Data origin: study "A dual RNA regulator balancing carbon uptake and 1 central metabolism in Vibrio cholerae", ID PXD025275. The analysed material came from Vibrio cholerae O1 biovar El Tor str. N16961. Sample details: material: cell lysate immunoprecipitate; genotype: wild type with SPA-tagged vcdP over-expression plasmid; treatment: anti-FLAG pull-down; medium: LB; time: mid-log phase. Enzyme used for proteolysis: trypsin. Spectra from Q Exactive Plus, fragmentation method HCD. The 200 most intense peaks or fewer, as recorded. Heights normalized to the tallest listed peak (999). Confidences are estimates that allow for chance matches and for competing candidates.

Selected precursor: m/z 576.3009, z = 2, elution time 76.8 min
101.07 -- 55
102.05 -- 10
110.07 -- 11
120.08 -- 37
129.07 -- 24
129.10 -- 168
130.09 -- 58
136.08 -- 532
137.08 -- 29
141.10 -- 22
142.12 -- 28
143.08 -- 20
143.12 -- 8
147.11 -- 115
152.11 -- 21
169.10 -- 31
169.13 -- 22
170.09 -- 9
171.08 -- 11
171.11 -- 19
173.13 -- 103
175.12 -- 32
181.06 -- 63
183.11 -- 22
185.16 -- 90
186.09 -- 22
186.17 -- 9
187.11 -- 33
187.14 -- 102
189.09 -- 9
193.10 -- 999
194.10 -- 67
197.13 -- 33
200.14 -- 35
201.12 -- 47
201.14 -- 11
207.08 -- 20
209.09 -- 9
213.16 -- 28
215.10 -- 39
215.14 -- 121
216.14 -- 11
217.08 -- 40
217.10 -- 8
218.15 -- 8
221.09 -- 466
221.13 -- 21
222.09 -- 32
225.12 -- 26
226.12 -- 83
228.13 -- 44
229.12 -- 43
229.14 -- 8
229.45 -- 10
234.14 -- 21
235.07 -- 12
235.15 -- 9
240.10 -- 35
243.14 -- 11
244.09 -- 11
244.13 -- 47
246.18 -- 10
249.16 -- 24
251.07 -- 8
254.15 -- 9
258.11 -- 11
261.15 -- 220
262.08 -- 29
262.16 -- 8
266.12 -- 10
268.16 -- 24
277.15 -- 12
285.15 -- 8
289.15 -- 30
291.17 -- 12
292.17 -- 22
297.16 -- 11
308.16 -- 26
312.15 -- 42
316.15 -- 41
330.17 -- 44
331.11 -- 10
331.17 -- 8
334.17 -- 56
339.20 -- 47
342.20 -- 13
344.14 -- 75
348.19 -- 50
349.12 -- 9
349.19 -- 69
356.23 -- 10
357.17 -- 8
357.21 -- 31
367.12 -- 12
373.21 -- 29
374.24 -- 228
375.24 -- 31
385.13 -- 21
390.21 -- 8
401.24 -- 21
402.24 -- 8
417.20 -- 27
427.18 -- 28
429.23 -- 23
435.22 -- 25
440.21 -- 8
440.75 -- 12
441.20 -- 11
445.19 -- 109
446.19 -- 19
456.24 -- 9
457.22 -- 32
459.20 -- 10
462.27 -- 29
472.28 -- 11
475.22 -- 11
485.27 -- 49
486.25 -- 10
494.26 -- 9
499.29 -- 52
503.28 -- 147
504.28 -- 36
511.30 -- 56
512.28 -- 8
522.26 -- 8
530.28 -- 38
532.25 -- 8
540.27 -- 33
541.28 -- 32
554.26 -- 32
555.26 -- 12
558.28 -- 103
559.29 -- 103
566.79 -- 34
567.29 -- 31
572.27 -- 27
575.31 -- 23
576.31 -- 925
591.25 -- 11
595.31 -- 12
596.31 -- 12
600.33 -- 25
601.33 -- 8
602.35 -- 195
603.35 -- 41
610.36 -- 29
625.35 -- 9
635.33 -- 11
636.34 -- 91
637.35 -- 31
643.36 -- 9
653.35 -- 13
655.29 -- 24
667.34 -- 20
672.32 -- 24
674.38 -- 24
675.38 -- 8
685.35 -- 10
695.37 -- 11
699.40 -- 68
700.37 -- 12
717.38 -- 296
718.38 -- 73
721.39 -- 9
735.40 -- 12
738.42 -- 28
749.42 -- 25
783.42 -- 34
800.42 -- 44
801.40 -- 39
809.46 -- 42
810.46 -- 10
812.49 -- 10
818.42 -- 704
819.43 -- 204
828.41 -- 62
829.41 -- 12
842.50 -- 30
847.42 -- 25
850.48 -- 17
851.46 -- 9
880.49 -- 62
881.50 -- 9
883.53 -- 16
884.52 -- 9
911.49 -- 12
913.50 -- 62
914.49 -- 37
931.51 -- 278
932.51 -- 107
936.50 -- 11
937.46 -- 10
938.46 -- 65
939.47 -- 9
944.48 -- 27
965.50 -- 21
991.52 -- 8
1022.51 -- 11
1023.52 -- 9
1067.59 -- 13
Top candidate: GYLTDVELNK
Probability correct: 99%
Alternative assignments: none close
PTMs: none; Calculated monoisotopic mass: 1150.5870 Da; Mass error: +0.2 ppm; Share of listed intensity explained: 60%; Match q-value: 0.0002; Protein match: ATP synthase subunit alpha (atpA, Q9KNH3); Residues: 454-463; Organism: Vibrio cholerae; Order not fixed by the main ion series: G1-Y2
Matched peaks: 102.05 -> imm E | 129.10 -> y1-18 | 130.09 -> y1-17 | 136.08 -> imm Y | 137.08 -> imm Y 13C | 147.11 -> y1 | 187.11 -> int DV-28 | 187.14 -> int LT-28 | 189.09 -> int TD-28 | 193.10 -> a2 | 194.10 -> a2 13C | 197.13 -> int LT-18 | 200.14 -> int LN-28 | 201.12 -> int VE-28 | 201.14 -> int LN-28 13C | 215.10 -> int DV | 215.14 -> int LT | 216.14 -> int LT 13C | 217.08 -> int TD | 221.09 -> b2 | 222.09 -> b2 13C | 228.13 -> int LN | 229.12 -> int VE | 229.14 -> int LN 13C | 243.14 -> y2-18 | 244.13 -> y2-17 | 249.16 -> int YL-28 | 261.15 -> y2 | 262.16 -> y2 13C | 277.15 -> int YL | 312.15 -> int LTD-18 | 316.15 -> int TDV | 330.17 -> int LTD | 331.17 -> int LTD 13C | 334.17 -> b3 | 342.20 -> int VEL | 344.14 -> int DVE | 356.23 -> y3-18 | 357.17 -> int ELN | 357.21 -> y3-17 | 374.24 -> y3 | 375.24 -> y3 13C | 429.23 -> int LTDV | 435.22 -> b4 | 445.19 -> int TDVE | 446.19 -> int TDVE 13C | 456.24 -> int VELN | 485.27 -> y4-18 | 486.25 -> y4-17 | 503.28 -> y4 | 504.28 -> y4 13C | 602.35 -> y5 | 603.35 -> y5 13C | 717.38 -> y6 | 718.38 -> y6 13C | 801.40 -> y7-17 | 818.42 -> y7 | 819.43 -> y7 13C | 913.50 -> y8-18 | 914.49 -> y8-18 13C | 931.51 -> y8 | 932.51 -> y8 13C